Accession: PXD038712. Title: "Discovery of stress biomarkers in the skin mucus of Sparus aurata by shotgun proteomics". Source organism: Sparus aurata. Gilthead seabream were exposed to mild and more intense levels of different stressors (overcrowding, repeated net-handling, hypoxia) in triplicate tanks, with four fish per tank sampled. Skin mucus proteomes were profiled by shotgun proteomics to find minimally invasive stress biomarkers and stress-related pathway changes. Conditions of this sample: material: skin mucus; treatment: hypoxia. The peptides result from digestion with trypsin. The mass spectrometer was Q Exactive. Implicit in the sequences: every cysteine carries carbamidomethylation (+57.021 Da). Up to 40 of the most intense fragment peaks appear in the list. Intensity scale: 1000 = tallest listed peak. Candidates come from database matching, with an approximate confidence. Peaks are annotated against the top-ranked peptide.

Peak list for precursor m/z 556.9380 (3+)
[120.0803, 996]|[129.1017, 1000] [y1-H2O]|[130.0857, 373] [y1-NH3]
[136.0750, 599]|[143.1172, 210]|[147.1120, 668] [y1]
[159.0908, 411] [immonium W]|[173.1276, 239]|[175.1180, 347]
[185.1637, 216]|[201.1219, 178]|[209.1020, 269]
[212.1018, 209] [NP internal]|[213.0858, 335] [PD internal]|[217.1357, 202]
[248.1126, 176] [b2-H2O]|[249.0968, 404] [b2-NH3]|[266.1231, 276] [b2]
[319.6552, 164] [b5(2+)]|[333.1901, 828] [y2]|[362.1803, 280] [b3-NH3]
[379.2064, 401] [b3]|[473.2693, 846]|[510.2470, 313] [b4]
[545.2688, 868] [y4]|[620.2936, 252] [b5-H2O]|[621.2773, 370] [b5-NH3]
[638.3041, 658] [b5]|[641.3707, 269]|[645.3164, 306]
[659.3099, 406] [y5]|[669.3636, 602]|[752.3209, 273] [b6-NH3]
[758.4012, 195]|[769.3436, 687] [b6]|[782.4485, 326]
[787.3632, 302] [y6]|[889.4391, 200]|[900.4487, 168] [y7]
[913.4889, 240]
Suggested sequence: QHIMQMLQNPDWK (99%)
PTMs: none; Chemical formula: C73H113N21O20S2; Error: +0.6 ppm; Share of listed intensity explained: 61%; Backbone bonds with an ion: 10 of 12; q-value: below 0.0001; Taxon: Sparus aurata; Measured neutral mass: 1667.792 Da; Stretches of unproven order: Q1-H2, P10-D11